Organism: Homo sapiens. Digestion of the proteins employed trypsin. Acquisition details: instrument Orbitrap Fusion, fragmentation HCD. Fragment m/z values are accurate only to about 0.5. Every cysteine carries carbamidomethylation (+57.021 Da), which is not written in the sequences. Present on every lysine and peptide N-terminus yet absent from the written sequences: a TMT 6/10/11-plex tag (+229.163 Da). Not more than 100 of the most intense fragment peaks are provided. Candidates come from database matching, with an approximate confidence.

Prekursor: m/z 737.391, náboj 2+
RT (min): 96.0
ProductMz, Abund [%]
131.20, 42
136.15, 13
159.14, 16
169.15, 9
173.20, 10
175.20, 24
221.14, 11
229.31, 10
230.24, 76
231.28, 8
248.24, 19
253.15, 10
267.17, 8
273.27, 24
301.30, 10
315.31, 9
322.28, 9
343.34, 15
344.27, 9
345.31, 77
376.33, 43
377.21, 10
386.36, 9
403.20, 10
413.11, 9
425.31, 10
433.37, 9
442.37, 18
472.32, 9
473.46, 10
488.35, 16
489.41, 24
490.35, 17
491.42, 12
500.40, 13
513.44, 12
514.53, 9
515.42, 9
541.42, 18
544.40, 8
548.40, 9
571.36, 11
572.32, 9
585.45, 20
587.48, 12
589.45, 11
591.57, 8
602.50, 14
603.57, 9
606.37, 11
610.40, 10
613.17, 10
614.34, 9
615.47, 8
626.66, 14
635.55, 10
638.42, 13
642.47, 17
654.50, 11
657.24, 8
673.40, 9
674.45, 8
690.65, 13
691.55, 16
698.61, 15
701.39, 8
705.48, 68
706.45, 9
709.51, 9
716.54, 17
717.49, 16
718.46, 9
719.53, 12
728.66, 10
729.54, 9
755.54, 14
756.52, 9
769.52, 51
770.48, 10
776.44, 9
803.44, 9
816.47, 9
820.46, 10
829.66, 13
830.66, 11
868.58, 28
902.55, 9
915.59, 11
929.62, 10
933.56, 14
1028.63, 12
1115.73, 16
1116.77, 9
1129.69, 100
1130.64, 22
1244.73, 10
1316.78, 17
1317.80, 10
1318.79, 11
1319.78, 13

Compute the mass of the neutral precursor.
It is 1472.767 Da, since (m/z − 1.00728) × 2 gives that value.

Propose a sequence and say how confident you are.
DPVLDVWNMR - very strong, 99%

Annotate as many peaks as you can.
* 159.14 = imm. W
* 175.20 = y1
* 345.31 = b1
* 442.37 = b2
* 513.44 = a3
* 541.42 = b3
* 606.37 = y4
* 654.50 = b4
* 705.48 = y5
* 706.45 = y5 isotope
* 728.66 = p-H2O(2+)
* 769.52 = b5
* 770.48 = b5 isotope
* 803.44 = y6-NH3
* 820.46 = y6
* 868.58 = b6
* 915.59 = y7-H2O
* 933.56 = y7
* 1129.69 = y9
* 1130.64 = y9 isotope

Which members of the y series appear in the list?
y1, y4, y5, y6, y7 and y9.

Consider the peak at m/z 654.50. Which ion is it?
That's b4 at m/z 654.50, in other words the first 4 residues (DPVL), charge 1+.